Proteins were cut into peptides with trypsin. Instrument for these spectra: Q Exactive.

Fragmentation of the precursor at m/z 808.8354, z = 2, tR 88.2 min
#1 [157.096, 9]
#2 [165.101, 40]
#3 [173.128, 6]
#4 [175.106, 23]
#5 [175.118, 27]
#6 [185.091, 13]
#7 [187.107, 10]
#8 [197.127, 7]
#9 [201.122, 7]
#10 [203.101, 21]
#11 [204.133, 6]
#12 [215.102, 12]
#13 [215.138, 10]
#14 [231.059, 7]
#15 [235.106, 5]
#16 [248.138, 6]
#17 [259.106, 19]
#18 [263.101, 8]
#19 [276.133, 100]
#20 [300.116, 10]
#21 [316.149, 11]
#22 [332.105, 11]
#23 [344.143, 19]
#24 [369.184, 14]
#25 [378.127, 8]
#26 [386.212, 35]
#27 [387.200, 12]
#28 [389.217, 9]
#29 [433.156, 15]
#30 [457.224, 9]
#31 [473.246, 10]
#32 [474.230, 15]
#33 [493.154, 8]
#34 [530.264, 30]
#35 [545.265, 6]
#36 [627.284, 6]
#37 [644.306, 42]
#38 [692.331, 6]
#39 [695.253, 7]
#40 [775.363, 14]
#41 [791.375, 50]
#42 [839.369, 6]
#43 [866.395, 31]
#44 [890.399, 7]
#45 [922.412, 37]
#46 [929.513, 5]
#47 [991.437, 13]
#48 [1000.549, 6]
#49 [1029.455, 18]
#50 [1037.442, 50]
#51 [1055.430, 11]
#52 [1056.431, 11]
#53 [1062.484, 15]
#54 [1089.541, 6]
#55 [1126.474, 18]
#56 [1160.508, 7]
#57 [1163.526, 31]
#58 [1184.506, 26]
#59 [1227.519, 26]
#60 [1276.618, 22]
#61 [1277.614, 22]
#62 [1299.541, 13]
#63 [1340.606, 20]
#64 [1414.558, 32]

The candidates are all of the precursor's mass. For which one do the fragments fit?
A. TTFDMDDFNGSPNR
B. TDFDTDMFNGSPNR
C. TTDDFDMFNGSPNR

The answer is C, TTDDFDMFNGSPNR. The counts of b and y ions that match are 8 for A, 9 for B and 14 for C.

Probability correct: 0.99
Interpreted peaks: 1037.442 -> y9, 791.375 -> y7, 644.306 -> y6, 922.412 -> y8, 386.212 -> y3, 1414.558 -> y12, 530.264 -> y5, 175.118 -> y1, 1184.506 -> y10, 175.106 -> a2, 203.101 -> b2, 433.156 -> b4, 369.184 -> y3-NH3, 1299.541 -> y11, 185.091 -> b2-H2O, 332.105 -> internal-TDD, 473.246 -> y4, 300.116 -> b3-H2O, 493.154 -> internal-DDFD, 378.127 -> internal-DDF, 263.101 -> internal-DF, 695.253 -> b6, 231.059 -> internal-DD, 627.284 -> y6-NH3, 235.106 -> internal-DF-CO